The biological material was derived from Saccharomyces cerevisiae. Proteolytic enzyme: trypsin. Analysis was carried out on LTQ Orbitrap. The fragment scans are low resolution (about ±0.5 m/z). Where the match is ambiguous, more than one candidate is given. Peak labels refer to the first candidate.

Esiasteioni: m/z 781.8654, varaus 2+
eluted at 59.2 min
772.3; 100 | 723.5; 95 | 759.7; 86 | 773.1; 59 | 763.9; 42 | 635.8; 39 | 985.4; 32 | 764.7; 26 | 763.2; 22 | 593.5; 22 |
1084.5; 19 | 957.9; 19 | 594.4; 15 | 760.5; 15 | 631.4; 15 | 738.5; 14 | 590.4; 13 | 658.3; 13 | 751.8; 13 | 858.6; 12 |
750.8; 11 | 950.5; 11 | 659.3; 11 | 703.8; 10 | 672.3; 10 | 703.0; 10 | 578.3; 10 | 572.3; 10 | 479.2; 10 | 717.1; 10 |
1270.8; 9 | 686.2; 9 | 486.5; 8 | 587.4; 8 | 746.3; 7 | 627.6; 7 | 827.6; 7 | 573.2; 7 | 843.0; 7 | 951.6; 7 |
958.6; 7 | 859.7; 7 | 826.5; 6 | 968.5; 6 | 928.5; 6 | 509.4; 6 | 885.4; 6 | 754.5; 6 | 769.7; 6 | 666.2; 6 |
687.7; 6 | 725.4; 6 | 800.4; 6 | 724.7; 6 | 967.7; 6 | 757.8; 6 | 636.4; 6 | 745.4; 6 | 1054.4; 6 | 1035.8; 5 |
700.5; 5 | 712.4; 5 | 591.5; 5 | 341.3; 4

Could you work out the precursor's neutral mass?
1561.716 Da, obtained as 2 × (m/z − 1.00728).

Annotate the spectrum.
479.2 is b3 | 509.4 is y4 | 578.3 is b4 | 635.8 is y10++ | 672.3 is y5 | 700.5 is y11++ | 745.4 is b6-H2O | 746.3 is b6-NH3 | 763.2 is b6 | 800.4 is y6 | 928.5 is y7 | 968.5 is y8-NH3 | 985.4 is y8 | 1054.4 is b8 | 1084.5 is y9 | 1270.8 is y10

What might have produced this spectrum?
YEWVGQQYTNFK
Probability: 99%
Next best: none found

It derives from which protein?
Ribosomal lysine N-methyltransferase 1 (RKM1, Q08961), residues 517 to 528.

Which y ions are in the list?
y4, y5, y6, y7, y8, y9, y10 and y11.

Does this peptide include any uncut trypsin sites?
No site was missed.